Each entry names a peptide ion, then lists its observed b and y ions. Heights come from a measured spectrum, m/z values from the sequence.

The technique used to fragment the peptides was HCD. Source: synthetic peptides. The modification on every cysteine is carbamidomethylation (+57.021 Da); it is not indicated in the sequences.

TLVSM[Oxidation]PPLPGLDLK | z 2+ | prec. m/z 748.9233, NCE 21
949.572 : 100 (y9+)
642.382 : 40 (y6+)
548.275 : 36 (b5+)
641.857 : 23 (y12++)
215.139 : 20 (b2+)
1183.639 : 16 (y11+)
314.207 : 14 (b3+)
592.323 : 13 (y11++)
855.464 : 13 (b8+)
475.289 : 8 (y9++)
548.807 : 7 (y10++)
852.519 : 6 (y8+)
1096.607 : 6 (y10+)
401.239 : 6 (b4+)
1282.708 : 4 (y12+)
375.224 : 4 (y3+)
260.197 : 3 (y2+)
645.328 : 2 (b6+)
147.113 : 2 (y1+)
1122.623 : 1 (b11+)
1237.650 : 1 (b12+)
698.399 : 1 (y13++)
755.466 : 1 (y7+)
545.329 : 1 (y5+)
1350.734 : 1 (b13+)
742.380 : 1 (b7+)
488.308 : 1 (y4+)
426.763 : 1 (y8++)
952.517 : 1 (b9+)

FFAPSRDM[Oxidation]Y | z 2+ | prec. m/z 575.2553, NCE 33
784.329 : 100 (y6+)
855.367 : 73 (y7+)
295.144 : 64 (b2+)
392.668 : 37 (y6++)
687.277 : 13 (y5+)
1002.435 : 10 (y8+)
366.181 : 7 (b3+)
428.187 : 4 (y7++)
182.081 : 3 (y1+)
600.245 : 2 (y4+)
329.117 : 1 (y2+)
821.394 : 1 (b7+)
968.429 : 1 (b8+)

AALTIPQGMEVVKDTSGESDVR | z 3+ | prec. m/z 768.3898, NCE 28
917.436 : 100 (y17++)
357.213 : 13 (b4+)
973.978 : 10 (y18++)
1024.502 : 9 (y19++)
274.187 : 8 (y2+)
256.166 : 4 (b3+)
470.297 : 3 (b5+)
804.880 : 3 (y15++)
965.417 : 3 (y9+)
143.081 : 2 (b2+)
1093.512 : 2 (y10+)
1192.580 : 2 (y11+)
850.390 : 2 (y8+)
1015.491 : 2 (b20++)
1081.044 : 1 (y20++)
868.910 : 1 (y16++)
175.119 : 1 (y1+)
749.342 : 1 (y7+)
662.310 : 1 (y6+)
1291.649 : 1 (y12+)
547.260 : 1 (y10++)
476.246 : 1 (y4+)
710.849 : 1 (y13++)
776.370 : 1 (y14++)
1420.691 : 1 (y13+)
596.794 : 1 (y11++)
1608.753 : 1 (y15+)
389.214 : 1 (y3+)

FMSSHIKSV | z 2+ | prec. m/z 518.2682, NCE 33
757.420 : 100 (y7+)
205.118 : 42 (y2+)
333.213 : 41 (y3+)
888.461 : 35 (y8+)
279.116 : 33 (b2+)
590.239 : 26 (b5+)
703.323 : 24 (b6+)
583.356 : 22 (y5+)
446.297 : 20 (y4+)
444.734 : 19 (y8++)
670.388 : 17 (y6+)
118.086 : 14 (y1+)
292.182 : 8 (y5++)
459.729 : 8 (b8++)
831.418 : 7 (b7+)
366.148 : 5 (b3+)
335.698 : 5 (y6++)
918.450 : 4 (b8+)
416.213 : 2 (b7++)

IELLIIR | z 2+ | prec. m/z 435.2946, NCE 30
627.455 : 100 (y5+)
243.134 : 50 (b2+)
756.498 : 44 (y6+)
514.371 : 32 (y4+)
401.287 : 19 (y3+)
175.119 : 11 (y1+)
356.218 : 11 (b3+)
288.203 : 6 (y2+)
314.231 : 2 (y5++)

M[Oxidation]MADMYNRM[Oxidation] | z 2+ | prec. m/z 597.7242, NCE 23
916.365 : 100 (y7+)
845.328 : 83 (y6+)
279.083 : 61 (b2+)
599.261 : 48 (y4+)
350.120 : 44 (b3+)
730.301 : 30 (y5+)
436.197 : 23 (y3+)
465.147 : 22 (b4+)
166.053 : 17 (y1+)
1047.406 : 16 (y8+)
596.188 : 14 (b5+)
1029.395 : 11 (b8+)
515.201 : 9 (b8++)
759.251 : 8 (b6+)
322.154 : 8 (y2+)

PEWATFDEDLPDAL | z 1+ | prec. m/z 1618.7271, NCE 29
1091.432 : 100 (b9+)
1204.516 : 50 (b10+)
847.362 : 37 (b7+)
484.219 : 34 (b4+)
415.219 : 29 (y4+)
413.182 : 27 (b3+)
585.267 : 23 (b5+)
732.335 : 19 (b6+)
227.103 : 18 (b2+)
976.405 : 17 (b8+)
1416.595 : 12 (b12+)
1487.633 : 9 (b13+)
528.303 : 8 (y5+)
1034.468 : 3 (y9+)

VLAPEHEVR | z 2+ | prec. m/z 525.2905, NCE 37
175.119 : 100 (y1+)
766.384 : 21 (y6+)
383.696 : 18 (y6++)
213.160 : 14 (b2+)
837.421 : 11 (y7+)
669.331 : 10 (y5+)
540.289 : 9 (y4+)
403.230 : 8 (y3+)

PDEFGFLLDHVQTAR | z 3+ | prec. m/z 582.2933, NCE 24
824.410 : 100 (y14++)
766.896 : 81 (y13++)
628.841 : 67 (y11++)
702.375 : 66 (y12++)
213.087 : 38 (b2+)
342.130 : 29 (b3+)
356.198 : 20 (y6++)
475.262 : 19 (y4+)
586.275 : 17 (b10++)
600.330 : 15 (y10++)
826.417 : 15 (y7+)
470.254 : 14 (y8++)
574.331 : 14 (y5+)
526.796 : 13 (y9++)
489.198 : 11 (b4+)
413.712 : 9 (y7++)
939.501 : 9 (y8+)
175.119 : 8 (y1+)
711.390 : 6 (y6+)
693.288 : 6 (b6+)
546.219 : 5 (b5+)

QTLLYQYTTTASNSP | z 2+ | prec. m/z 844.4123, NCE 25
203.103 : 100 (y2+)
116.071 : 79 (y1+)
456.282 : 59 (b4+)
747.404 : 31 (b6+)
230.114 : 31 (b2+)
343.198 : 30 (b3+)
677.310 : 23 (y7+)
941.421 : 23 (y9+)
1011.515 : 23 (b8+)
404.178 : 21 (y4+)

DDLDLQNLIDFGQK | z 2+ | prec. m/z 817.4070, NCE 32
594.288 : 100 (y5+)
459.172 : 92 (b4+)
479.261 : 89 (y4+)
934.499 : 82 (y8+)
707.372 : 75 (y6+)
231.061 : 60 (b2+)
332.193 : 52 (y3+)
1062.558 : 45 (y9+)
344.145 : 40 (b3+)
820.456 : 38 (y7+)
1290.669 : 35 (y11+)
572.256 : 33 (b5+)
1175.642 : 32 (y10+)
147.113 : 14 (y1+)
700.315 : 11 (b6+)
275.171 : 9 (y2+)
927.442 : 8 (b8+)
814.358 : 7 (b7+)
1403.753 : 3 (y12+)
1302.621 : 3 (b11+)

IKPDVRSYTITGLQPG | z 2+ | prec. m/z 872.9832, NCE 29
173.092 : 100 (y2+)
1572.874 : 49 (b14+)
786.941 : 48 (b14++)
1503.780 : 37 (y14+)
666.370 : 33 (b12++)
1444.816 : 32 (b13+)
242.186 : 25 (b2+)
722.912 : 23 (b13++)
1173.663 : 17 (b10+)
572.304 : 10 (y6+)
1291.700 : 9 (y12+)
301.151 : 8 (y3+)
709.436 : 8 (b6+)
1274.710 : 7 (b11+)
637.859 : 5 (b11++)
959.531 : 4 (b8+)
1060.579 : 4 (b9+)

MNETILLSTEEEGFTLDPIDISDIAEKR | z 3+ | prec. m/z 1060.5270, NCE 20
1183.074 : 100 (y21++)
1296.158 : 82 (y23++)
1239.616 : 58 (y22++)
1139.558 : 30 (y20++)
628.846 : 23 (y11++)
589.265 : 21 (b5+)
702.349 : 19 (b6+)
1352.700 : 18 (y24++)
815.433 : 18 (b7+)
1089.034 : 17 (y19++)
1403.224 : 16 (y25++)
1256.684 : 15 (y11+)
1024.513 : 13 (y18++)
246.091 : 12 (b2+)
375.133 : 12 (b3+)
476.181 : 12 (b4+)
895.470 : 11 (y16++)
686.359 : 11 (y12++)
1467.745 : 9 (y26++)
959.991 : 8 (y17++)
793.425 : 5 (y14++)
902.465 : 5 (b8+)
818.437 : 4 (y7+)
1371.711 : 4 (y12+)
866.959 : 4 (y15++)
523.777 : 3 (y9++)
1046.548 : 3 (y9+)
742.901 : 3 (y13++)
175.119 : 3 (y1+)
616.378 : 3 (y5+)
1261.598 : 3 (b11+)
466.264 : 3 (y8++)
1524.767 : 3 (y27++)
503.294 : 3 (y4+)
303.214 : 2 (y2+)
1003.513 : 2 (b9+)
1390.641 : 2 (b12+)
1447.662 : 2 (b13+)
731.405 : 1 (y6+)

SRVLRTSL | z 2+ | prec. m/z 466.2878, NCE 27
688.435 : 100 (y6+)
589.367 : 41 (y5+)
306.701 : 37 (b5++)
400.741 : 33 (b7++)
219.134 : 32 (y2+)
132.102 : 27 (y1+)
244.140 : 23 (b2+)
357.224 : 21 (b6++)
476.283 : 19 (y4+)
456.293 : 13 (b4+)
320.182 : 9 (y3+)
422.772 : 7 (y7++)